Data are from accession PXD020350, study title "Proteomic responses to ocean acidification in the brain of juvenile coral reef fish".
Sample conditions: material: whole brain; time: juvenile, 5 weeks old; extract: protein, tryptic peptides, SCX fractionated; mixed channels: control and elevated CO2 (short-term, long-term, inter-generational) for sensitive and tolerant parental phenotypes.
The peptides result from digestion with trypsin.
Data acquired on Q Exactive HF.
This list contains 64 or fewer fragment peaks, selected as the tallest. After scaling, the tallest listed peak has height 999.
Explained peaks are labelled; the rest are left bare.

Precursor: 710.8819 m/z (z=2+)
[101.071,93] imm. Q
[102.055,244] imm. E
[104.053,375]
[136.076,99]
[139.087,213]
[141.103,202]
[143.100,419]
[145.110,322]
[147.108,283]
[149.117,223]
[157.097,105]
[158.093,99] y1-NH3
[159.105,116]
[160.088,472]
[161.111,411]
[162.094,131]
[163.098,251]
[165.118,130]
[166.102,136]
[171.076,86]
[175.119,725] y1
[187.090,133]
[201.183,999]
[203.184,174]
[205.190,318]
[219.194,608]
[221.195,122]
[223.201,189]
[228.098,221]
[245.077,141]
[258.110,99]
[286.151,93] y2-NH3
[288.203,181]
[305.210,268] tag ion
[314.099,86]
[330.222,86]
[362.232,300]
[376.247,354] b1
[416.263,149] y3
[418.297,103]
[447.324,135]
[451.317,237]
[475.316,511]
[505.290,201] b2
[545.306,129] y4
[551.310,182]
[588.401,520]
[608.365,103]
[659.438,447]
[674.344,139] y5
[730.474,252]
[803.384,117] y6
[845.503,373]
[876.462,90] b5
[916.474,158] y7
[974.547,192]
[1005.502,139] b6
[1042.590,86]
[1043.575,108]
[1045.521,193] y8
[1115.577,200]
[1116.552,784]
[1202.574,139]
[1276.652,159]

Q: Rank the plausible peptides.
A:
  [iTRAQ8plex]-AELEEELQR, very strong

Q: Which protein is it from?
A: Coiled-coil domain containing 136a (A0A3Q1GHX4), residues 404 to 412 (other genes whose proteins hold it: 2).